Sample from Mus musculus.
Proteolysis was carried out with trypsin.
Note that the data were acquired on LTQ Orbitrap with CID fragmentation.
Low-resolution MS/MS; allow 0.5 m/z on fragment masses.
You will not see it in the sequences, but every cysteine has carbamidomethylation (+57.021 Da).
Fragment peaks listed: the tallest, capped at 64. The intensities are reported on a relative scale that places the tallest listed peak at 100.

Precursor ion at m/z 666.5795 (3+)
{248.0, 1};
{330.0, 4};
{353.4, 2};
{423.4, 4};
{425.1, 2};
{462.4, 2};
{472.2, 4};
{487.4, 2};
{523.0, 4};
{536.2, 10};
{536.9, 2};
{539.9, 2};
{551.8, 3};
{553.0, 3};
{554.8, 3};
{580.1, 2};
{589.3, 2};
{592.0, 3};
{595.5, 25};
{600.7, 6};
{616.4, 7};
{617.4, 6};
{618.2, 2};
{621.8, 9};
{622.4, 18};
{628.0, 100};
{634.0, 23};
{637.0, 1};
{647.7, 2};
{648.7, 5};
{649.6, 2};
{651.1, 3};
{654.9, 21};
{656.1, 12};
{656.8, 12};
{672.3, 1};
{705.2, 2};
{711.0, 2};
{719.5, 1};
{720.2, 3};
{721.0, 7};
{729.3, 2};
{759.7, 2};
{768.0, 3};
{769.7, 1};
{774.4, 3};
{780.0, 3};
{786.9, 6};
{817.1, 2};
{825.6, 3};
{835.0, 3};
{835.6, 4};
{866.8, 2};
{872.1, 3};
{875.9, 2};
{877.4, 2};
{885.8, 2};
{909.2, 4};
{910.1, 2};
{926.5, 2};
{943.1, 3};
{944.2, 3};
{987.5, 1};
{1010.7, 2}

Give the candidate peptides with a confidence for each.
EDT[+79.9663]DQEEKAS[+79.9663]NEDVTK (very high, 99%)

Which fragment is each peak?
y8 2+ 472.2 | y9 2+ 536.2 | y12 2+ 729.3 | y13 2+ 786.9 | y7-H3PO4 774.4 | y8-H3PO4 2+ 423.4 | y9-H3PO4 2+ 487.4 | y10-H3PO4 2+ 551.8 | y11-H3PO4 2+ 616.4 | b4-H2O 523.0 | b5-H2O 651.1 | b7-H2O 909.2 | parent-H3PO4 3+ 634.0 | b7-H2O isotope 910.1